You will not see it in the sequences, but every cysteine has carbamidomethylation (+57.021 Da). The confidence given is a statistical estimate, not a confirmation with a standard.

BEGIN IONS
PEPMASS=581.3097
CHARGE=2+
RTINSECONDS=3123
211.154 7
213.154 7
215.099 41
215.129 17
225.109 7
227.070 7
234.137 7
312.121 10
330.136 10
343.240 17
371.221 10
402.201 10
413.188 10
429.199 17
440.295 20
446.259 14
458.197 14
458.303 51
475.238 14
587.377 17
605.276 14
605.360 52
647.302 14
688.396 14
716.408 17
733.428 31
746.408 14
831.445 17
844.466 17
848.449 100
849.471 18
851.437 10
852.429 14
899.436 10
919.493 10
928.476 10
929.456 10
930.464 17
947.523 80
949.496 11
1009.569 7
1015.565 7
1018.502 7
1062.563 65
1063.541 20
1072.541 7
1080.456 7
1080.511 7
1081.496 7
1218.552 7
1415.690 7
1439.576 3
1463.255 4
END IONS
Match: VDVDQFPTIK, 99%
PTMs: none
Precursor mass error: -2.5 ppm
Intensity explained: 52%
Bonds covered: 6 of 9
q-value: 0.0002
Stretches of unproven order: P7-K10
Peak labels:
b2+: 215.099
y3-H2O+: 343.240
b4+: 429.199
y4-H2O+: 440.295
y4+: 458.303
y5+: 605.360
y6-NH3+: 716.408
y6+: 733.428
y7+: 848.449
y8+: 947.523
y9+: 1062.563

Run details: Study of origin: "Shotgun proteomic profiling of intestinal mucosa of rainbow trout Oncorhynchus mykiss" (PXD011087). Material from Oncorhynchus mykiss was analysed. The proteins were cleaved with trypsin. Spectra were acquired on TripleTOF 5600.